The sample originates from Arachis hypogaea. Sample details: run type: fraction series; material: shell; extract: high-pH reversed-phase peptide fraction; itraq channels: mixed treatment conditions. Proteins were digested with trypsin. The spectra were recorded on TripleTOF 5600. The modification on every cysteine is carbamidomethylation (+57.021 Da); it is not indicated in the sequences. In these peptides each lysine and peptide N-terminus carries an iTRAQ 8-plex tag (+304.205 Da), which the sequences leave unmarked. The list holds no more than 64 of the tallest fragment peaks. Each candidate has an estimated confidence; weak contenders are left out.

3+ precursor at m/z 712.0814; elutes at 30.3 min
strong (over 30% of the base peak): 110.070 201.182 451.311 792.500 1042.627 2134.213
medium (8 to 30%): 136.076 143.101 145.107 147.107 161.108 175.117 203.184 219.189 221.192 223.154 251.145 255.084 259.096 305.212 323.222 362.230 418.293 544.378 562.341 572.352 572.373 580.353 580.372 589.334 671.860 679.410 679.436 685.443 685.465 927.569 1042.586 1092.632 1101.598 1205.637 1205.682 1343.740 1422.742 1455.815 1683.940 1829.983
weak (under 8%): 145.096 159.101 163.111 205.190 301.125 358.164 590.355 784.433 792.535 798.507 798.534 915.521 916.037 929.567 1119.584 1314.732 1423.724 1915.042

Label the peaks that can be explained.
y_1 (451.311), y_2 (580.353), y_3 (679.436), y_4 (792.500), y_5 (929.567), y_6 (1092.632), b_1 (362.230), b_3 (572.373), b_4 (685.465), b_5 (798.534), b_6 (927.569), b_7 (1042.627), b_8 (1205.682), b_9++ (671.860), b_10 (1455.815), b_12 (1683.940), y_2-H2O (562.341), a_3 (544.378), Imm-H (110.070), Imm-Y (136.076), intact tag (305.212)

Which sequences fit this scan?
GPILLEDYHLVEK
Confidence in the match: 99%